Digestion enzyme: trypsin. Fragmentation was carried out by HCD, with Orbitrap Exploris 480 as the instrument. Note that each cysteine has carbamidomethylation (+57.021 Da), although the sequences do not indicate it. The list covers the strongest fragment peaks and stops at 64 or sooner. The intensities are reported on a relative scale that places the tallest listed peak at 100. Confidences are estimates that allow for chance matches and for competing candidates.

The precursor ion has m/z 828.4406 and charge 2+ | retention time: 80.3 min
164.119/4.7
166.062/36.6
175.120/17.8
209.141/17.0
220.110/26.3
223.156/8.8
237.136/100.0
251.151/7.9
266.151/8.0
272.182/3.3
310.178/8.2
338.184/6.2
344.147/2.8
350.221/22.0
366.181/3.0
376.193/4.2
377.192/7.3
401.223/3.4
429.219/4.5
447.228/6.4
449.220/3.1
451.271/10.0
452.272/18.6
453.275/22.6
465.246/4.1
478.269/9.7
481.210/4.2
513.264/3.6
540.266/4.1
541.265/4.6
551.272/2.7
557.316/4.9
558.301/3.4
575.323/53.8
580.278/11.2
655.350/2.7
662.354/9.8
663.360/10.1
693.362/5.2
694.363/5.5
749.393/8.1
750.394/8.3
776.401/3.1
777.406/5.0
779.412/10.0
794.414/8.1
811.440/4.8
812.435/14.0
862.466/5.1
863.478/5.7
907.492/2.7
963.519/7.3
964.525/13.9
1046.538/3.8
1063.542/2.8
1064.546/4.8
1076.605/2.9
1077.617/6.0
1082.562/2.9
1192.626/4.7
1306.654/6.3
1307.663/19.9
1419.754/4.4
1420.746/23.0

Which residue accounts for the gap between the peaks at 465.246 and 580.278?
Gap of 115.032 observed, consistent with residue mass 115.027 for aspartate (D).

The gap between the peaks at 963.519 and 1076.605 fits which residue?
gap=113.086; residue=leucine or isoleucine (L/I); residue mass=113.084

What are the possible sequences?
VHIDDITLSSPPAYK
ID confidence: 99%

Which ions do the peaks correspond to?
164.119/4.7 none
166.062/36.6 none
175.120/17.8 none
209.141/17.0 a2
220.110/26.3 none
223.156/8.8 int HI-28
237.136/100.0 b2
251.151/7.9 int HI
266.151/8.0 int PPA
272.182/3.3 none
310.178/8.2 y2
338.184/6.2 none
344.147/2.8 int IDD
350.221/22.0 b3
366.181/3.0 int HID
376.193/4.2 none
377.192/7.3 none
401.223/3.4 none
429.219/4.5 int PPAY
447.228/6.4 none
449.220/3.1 none
451.271/10.0 none
452.272/18.6 none
453.275/22.6 none
465.246/4.1 b4
478.269/9.7 y4
481.210/4.2 int HIDD
513.264/3.6 none
540.266/4.1 none
541.265/4.6 none
551.272/2.7 none
557.316/4.9 none
558.301/3.4 y5-17
575.323/53.8 y5
580.278/11.2 b5
655.350/2.7 none
662.354/9.8 y6
663.360/10.1 none
693.362/5.2 b6
694.363/5.5 none
749.393/8.1 y7
750.394/8.3 none
776.401/3.1 b7-18
777.406/5.0 none
779.412/10.0 none
794.414/8.1 b7
811.440/4.8 none
812.435/14.0 none
862.466/5.1 y8
863.478/5.7 none
907.492/2.7 b8
963.519/7.3 y9
964.525/13.9 none
1046.538/3.8 none
1063.542/2.8 b10-18
1064.546/4.8 none
1076.605/2.9 y10
1077.617/6.0 none
1082.562/2.9 none
1192.626/4.7 none
1306.654/6.3 y12
1307.663/19.9 none
1419.754/4.4 y13
1420.746/23.0 none

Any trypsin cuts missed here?
No, none.

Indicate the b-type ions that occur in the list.
b2, b3, b4, b5, b6, b7 and b8.